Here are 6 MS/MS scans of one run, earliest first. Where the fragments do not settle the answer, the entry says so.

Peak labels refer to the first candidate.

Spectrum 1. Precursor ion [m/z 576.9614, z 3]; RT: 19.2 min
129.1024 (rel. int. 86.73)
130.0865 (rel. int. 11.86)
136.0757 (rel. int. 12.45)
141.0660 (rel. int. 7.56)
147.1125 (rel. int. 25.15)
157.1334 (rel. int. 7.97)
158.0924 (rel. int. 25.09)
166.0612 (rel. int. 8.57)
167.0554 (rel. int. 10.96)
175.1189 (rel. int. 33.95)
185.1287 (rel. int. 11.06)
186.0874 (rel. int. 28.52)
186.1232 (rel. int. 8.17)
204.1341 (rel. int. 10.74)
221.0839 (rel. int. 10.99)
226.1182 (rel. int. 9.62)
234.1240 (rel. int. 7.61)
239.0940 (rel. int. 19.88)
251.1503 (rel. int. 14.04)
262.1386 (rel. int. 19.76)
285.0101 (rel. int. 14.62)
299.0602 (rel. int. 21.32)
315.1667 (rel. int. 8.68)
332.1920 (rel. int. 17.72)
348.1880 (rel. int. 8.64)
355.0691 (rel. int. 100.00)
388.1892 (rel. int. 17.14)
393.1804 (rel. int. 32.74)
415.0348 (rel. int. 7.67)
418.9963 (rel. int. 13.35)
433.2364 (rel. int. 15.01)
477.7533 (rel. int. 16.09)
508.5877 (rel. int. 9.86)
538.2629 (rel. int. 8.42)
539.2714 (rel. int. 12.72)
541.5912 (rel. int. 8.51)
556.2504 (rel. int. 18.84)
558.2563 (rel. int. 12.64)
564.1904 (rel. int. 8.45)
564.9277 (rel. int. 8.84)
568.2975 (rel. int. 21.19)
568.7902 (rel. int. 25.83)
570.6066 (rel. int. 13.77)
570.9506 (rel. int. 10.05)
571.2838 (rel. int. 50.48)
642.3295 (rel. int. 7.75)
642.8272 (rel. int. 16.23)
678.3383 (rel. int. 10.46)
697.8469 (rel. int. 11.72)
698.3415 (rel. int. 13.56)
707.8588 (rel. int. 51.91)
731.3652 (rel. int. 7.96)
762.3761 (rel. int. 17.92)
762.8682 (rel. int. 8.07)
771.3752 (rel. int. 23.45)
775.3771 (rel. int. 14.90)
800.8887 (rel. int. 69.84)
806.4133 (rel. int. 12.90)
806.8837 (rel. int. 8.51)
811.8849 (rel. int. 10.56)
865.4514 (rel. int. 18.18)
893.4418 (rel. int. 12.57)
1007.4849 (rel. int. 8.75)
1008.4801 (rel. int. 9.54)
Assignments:
mz,ion
800.89,y14++
707.86,y12++
571.28,prec-NH3+++
175.12,y1+
158.09,y1-NH3+
388.19,y7++
477.75,b8++
775.38,y7+
315.17,b3+
186.12,b2+
Best hit: KGEPEREKPGVESMR
Confidence in the match: 0.90
Another precursor seems to contribute: RLSYNTASNK (2+), giving y1+ 147.11, y3+ 348.19, b7+ 806.41, b8+ 893.44, b9+ 1007.48

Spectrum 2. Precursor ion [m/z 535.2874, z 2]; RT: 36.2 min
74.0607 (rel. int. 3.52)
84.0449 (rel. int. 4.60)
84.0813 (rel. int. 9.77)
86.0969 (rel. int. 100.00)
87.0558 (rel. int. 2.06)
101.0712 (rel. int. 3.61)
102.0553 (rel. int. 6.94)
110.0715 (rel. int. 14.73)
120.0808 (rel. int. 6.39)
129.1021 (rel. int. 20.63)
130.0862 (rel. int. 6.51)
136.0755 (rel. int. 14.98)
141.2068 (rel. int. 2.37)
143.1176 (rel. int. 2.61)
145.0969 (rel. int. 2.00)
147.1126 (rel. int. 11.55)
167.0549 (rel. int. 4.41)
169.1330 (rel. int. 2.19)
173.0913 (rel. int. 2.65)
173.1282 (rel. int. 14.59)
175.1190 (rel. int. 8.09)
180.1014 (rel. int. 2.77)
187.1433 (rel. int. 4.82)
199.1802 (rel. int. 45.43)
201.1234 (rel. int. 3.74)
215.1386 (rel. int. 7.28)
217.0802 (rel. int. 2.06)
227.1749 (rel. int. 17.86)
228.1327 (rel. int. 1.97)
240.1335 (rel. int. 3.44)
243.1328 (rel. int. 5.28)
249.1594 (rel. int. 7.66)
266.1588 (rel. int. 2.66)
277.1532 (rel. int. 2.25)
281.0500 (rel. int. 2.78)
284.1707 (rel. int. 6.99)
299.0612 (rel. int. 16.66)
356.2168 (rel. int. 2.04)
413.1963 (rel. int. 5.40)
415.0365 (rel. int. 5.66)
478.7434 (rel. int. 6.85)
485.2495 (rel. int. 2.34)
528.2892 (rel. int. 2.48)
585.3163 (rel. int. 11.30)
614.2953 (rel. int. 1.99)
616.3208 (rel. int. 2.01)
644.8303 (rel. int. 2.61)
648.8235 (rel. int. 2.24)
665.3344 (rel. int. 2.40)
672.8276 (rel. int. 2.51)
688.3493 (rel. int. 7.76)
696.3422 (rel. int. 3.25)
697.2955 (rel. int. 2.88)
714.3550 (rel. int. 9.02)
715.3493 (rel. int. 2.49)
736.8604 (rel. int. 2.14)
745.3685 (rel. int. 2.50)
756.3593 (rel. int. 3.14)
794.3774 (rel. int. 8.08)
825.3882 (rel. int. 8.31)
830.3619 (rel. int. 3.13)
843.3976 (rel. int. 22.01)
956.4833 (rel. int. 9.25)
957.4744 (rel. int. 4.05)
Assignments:
mz,ion
86.10,L/I immonium
199.18,a2+
843.40,y7+
129.10,y1-H2O+
227.17,b2+
110.07,H immonium
147.11,y1+
585.32,y5+
84.08,K-NH3 immonium
956.48,y8+
714.36,y6+
825.39,y7-H2O+
215.14,int LE-CO
284.17,y2+
102.06,E immonium
478.74,y8++
130.09,y1-NH3+
120.08,F immonium
413.20,y7-H2O++
243.13,int LE
84.04,E-H2O immonium
696.34,y6-H2O+
266.16,y2-H2O+
528.29,y4+
356.22,b3+
Best hit: ILEEGPFHK
Confidence in the match: 0.99

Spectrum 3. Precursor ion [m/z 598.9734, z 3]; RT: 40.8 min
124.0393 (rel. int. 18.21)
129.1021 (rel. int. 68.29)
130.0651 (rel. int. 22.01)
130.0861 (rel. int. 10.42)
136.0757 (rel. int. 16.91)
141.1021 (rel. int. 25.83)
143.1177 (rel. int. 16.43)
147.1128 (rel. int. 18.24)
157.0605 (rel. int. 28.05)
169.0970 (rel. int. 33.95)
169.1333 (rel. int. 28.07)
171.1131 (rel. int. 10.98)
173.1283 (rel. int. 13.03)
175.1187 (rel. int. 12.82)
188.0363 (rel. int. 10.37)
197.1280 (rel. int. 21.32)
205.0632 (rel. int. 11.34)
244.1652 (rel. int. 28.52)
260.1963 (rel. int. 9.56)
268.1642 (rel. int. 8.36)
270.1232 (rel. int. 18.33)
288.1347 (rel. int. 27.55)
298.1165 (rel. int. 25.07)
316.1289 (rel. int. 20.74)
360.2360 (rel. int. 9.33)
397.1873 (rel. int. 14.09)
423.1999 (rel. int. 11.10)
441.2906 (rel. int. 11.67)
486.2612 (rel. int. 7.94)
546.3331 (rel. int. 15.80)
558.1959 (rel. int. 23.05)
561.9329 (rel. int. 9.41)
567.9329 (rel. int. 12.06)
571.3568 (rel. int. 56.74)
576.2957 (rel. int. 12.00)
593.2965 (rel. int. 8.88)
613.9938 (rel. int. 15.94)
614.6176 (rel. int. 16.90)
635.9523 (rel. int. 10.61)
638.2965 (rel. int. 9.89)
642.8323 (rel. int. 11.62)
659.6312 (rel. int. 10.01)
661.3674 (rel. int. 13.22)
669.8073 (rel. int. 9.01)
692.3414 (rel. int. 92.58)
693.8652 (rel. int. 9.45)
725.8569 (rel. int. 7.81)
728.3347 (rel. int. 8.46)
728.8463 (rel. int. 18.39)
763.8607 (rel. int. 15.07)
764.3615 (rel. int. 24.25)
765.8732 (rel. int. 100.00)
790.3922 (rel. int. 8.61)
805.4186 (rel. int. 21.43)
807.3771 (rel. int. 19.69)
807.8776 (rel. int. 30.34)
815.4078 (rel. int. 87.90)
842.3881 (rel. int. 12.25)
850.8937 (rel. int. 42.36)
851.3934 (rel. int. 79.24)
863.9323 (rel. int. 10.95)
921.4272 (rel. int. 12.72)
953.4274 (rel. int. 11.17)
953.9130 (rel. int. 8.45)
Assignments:
mz,ion
129.10,y1-H2O+
805.42,y7+
147.11,y1+
130.09,y1-NH3+
260.20,y2+
693.87,y12-H2O++
593.30,prec-NH3+++
Best hit: KFDEKENVSNCIQLK
Confidence in the match: 0.60

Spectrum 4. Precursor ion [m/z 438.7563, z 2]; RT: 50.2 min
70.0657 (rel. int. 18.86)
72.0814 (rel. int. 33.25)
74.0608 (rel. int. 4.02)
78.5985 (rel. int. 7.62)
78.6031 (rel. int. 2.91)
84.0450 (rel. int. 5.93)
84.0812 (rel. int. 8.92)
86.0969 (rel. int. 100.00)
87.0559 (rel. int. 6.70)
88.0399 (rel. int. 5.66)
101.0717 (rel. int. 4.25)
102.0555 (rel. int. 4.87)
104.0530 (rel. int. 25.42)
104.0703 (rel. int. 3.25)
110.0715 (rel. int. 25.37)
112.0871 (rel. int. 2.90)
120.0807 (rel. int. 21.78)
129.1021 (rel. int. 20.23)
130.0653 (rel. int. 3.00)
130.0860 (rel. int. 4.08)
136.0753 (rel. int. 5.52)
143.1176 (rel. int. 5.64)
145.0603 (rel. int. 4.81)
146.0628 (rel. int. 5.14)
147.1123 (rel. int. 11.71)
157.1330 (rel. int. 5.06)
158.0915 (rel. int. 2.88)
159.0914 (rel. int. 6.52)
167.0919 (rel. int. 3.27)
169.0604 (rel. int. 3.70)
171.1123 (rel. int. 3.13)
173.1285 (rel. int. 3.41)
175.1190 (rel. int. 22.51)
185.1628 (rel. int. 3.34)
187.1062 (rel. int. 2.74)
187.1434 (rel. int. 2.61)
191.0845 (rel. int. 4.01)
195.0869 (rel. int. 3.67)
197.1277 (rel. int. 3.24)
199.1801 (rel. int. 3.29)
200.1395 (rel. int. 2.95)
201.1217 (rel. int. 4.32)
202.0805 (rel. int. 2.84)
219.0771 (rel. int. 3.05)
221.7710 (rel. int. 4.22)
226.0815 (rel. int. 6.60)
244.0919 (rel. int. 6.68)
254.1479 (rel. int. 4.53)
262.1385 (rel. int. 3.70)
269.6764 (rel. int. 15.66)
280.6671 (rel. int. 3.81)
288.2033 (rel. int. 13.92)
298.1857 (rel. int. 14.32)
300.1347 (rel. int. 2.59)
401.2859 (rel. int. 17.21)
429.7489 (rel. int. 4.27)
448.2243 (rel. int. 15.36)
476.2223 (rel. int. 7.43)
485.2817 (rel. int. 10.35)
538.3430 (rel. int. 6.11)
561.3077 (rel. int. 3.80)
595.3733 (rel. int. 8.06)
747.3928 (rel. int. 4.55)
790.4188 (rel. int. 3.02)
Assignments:
mz,ion
86.10,L/I immonium
110.07,H immonium
175.12,y1+
401.29,y3+
269.68,y4++
298.19,y5++
288.20,y2+
595.37,y5+
476.22,b5+
538.34,y4+
84.05,a1+
143.12,int GI-CO
254.15,a3+
429.75,prec-H2O++
101.07,Q immonium
169.06,b2+
195.09,int GH
167.09,int GH-CO
171.11,int GI
112.09,R-NH3 immonium
158.09,y1-NH3+
Best hit: (-17.03)-QGIGHLLR
Confidence in the match: 0.99

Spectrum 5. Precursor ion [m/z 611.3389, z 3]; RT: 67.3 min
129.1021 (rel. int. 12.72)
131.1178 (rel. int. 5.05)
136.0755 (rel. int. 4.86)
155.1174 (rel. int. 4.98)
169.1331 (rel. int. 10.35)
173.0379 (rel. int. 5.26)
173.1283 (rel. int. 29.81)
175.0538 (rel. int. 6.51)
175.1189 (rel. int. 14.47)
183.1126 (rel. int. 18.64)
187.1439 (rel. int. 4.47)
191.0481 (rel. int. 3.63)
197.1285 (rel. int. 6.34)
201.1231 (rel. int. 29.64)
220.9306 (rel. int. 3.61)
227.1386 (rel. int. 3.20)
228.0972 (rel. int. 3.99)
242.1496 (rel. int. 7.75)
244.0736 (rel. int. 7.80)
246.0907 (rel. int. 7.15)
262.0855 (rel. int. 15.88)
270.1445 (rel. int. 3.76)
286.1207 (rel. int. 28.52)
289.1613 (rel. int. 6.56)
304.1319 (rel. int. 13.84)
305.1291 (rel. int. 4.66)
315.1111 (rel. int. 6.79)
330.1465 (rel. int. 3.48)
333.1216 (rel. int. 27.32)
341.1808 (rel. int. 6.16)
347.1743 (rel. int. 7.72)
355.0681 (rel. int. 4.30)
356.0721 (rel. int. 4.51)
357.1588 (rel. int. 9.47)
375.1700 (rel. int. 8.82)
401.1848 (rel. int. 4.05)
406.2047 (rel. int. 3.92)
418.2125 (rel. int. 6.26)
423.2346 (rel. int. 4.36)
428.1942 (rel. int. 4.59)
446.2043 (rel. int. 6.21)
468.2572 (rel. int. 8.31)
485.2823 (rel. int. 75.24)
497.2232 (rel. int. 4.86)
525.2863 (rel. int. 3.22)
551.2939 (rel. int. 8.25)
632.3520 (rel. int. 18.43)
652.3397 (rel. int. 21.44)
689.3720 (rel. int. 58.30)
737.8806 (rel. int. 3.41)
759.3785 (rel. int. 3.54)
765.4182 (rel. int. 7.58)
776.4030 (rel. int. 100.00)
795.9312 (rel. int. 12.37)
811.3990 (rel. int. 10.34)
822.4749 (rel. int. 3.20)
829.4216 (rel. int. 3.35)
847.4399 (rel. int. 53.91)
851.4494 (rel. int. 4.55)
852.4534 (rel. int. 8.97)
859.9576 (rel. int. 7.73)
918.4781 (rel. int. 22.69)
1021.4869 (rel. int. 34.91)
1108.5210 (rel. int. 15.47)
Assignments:
mz,ion
652.34,y5+
632.35,b12-H2O++
1108.52,y10-NH3+
175.12,y1+
795.93,y14++
852.45,y7+
551.29,y4+
242.15,b2+
859.96,y15++
765.42,y6+
418.21,y7-NH3++
851.45,y15-NH3++
423.23,y3+
406.20,y3-NH3+
737.88,y13-NH3++
525.29,b10-H2O++
822.47,b7+
Best hit: IQVRLPDGTSLTQTFR
Confidence in the match: 0.99

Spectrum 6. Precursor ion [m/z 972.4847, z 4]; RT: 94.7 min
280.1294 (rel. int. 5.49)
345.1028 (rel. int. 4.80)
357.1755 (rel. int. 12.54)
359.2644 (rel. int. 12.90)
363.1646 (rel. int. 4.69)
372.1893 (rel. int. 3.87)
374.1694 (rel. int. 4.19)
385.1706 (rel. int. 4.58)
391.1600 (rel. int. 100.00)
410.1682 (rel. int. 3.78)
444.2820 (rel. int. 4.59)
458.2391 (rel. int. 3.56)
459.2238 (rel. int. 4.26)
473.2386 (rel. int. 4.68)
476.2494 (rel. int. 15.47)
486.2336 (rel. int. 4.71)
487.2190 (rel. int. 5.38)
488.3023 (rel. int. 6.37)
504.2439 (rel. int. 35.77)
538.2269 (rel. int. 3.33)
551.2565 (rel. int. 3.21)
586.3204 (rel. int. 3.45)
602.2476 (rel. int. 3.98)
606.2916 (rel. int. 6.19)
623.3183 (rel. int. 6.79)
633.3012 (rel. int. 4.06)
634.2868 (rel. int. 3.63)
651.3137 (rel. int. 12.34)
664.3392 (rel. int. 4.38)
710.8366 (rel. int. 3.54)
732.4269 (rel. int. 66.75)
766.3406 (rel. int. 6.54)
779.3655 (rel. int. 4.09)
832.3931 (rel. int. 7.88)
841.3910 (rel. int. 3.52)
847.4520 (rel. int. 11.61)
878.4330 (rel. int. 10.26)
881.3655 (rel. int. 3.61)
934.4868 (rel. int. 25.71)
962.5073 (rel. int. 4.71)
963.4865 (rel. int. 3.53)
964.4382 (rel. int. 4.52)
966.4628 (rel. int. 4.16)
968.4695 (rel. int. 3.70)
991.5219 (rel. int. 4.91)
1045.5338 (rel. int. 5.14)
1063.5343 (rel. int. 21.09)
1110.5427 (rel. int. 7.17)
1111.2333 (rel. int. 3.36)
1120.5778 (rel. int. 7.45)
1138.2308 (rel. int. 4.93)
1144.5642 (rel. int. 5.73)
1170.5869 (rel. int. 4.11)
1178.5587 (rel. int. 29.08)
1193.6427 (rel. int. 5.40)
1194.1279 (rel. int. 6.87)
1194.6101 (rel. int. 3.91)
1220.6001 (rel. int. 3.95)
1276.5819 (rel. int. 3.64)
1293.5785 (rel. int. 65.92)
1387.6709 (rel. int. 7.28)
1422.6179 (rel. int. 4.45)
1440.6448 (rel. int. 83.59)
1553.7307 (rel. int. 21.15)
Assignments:
mz,ion
1193.64,y19++
962.51,y15++
1220.60,y31+++
Best hit: VQQEGQTVMLGNSEFDSLVDLISYYEKHPLYRK
Confidence in the match: 0.60

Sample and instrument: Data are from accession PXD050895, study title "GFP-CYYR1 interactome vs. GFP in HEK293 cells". Sampled organism(s): Homo sapiens. Cleavage enzyme: trypsin. Mass spectrometer: Q Exactive HF-X. Fragmentation method: HCD.